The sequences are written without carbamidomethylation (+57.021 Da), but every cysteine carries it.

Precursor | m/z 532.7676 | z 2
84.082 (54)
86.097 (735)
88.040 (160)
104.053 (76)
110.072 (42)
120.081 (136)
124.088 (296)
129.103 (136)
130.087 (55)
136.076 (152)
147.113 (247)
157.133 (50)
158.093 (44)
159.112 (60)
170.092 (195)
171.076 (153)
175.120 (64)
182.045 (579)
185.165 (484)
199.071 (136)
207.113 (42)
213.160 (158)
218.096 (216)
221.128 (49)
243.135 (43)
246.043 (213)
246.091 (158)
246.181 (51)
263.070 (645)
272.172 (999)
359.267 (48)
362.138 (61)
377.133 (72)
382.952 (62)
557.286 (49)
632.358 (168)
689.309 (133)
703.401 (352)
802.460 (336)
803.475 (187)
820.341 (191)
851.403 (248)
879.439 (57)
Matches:
- DM(ox)VASGELVK, probability 0.99
Formula: C44H77N11O17S
Precursor error: -1.2 ppm
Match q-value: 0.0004
Observed mass: 1063.521 Da
Assignments:
147.11 → y1
246.18 → y2
359.27 → y3
632.36 → y6
703.40 → y7
802.46 → y8
263.07 → b2
362.14 → b3
129.10 → y1-18
130.09 → y1-17
199.07 → b2-64
88.04 → a1
84.08 → Imm-K-17
86.10 → Imm-L/I
104.05 → Imm-M

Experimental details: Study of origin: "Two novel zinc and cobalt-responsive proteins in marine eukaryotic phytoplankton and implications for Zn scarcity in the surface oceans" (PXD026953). The study asks how marine diatoms respond at the proteome level to scarce zinc and cobalt, and identifies two Zn/Co responsive proteins (ZCRP-A and ZCRP-B). In this dataset, Thalassiosira pseudonana cultures grown with added zinc (no cobalt) or with a range of added cobalt (no zinc) were analysed by label-free global proteomics. Sample details: organism: Thalassiosira pseudonana; strain: CCMP1335; material: whole cells; treatment: zinc added (no cobalt); time: log phase; medium: EDTA-buffered trace metal seawater medium. Enzyme: trypsin. Instrument | Q Exactive.